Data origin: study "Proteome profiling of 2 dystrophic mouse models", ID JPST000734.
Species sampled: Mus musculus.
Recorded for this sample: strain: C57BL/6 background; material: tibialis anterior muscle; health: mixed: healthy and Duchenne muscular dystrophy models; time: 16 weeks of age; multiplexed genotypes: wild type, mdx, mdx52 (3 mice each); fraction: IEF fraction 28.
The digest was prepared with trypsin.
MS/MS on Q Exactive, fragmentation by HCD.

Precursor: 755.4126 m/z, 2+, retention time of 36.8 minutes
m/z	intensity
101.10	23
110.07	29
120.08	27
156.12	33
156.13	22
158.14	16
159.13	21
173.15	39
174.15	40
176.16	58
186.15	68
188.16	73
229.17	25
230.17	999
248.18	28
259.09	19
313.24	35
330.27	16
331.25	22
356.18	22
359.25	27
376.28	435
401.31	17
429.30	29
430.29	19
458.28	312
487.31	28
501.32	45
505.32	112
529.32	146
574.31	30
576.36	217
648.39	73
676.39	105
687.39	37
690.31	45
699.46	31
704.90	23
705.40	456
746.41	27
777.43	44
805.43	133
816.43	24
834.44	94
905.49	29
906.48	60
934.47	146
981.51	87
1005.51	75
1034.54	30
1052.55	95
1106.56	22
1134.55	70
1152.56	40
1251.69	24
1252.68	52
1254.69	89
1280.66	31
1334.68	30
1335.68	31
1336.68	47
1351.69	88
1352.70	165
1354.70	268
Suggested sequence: (tmt)-K(succ)AFEEAEK(tmt) (confidence 0.90)
Mods: a TMT 6/10/11-plex tag on the N-terminus, succinylation on K1 and a TMT 6/10/11-plex tag on K8; Theoretical neutral mass: 1508.8128 Da; Error: -1.4 ppm; Share of listed intensity explained: 71%; Protein: Transitional endoplasmic reticulum ATPase (Vcp, Q01853); Position in protein: 288-295; Neutral mass: 1508.811 Da; Residues the ladder does not order: none
Labelled peaks:
101.10	23	?
110.07	29	?
120.08	27	immonium F
156.12	33	?
156.13	22	?
158.14	16	?
159.13	21	?
173.15	39	?
174.15	40	?
176.16	58	?
186.15	68	?
188.16	73	?
229.17	25	?
230.17	999	tag ion
248.18	28	?
259.09	19	internal-EE
313.24	35	?
330.27	16	?
331.25	22	?
356.18	22	?
359.25	27	y1-NH3
376.28	435	y1
401.31	17	?
429.30	29	?
430.29	19	a1
458.28	312	b1
487.31	28	y2-H2O
501.32	45	a2
505.32	112	y2
529.32	146	b2
574.31	30	?
576.36	217	y3
648.39	73	a3
676.39	105	b3
687.39	37	y4-H2O
690.31	45	?
699.46	31	?
704.90	23	?
705.40	456	y4
746.41	27	prec-H2O^2
777.43	44	a4
805.43	133	b4
816.43	24	y5-H2O
834.44	94	y5
905.49	29	?
906.48	60	a5
934.47	146	b5
981.51	87	y6
1005.51	75	b6
1034.54	30	y7-H2O
1052.55	95	y7
1106.56	22	a7
1134.55	70	b7
1152.56	40	?
1251.69	24	?
1252.68	52	?
1254.69	89	?
1280.66	31	?
1334.68	30	?
1335.68	31	?
1336.68	47	?
1351.69	88	?
1352.70	165	?
1354.70	268	?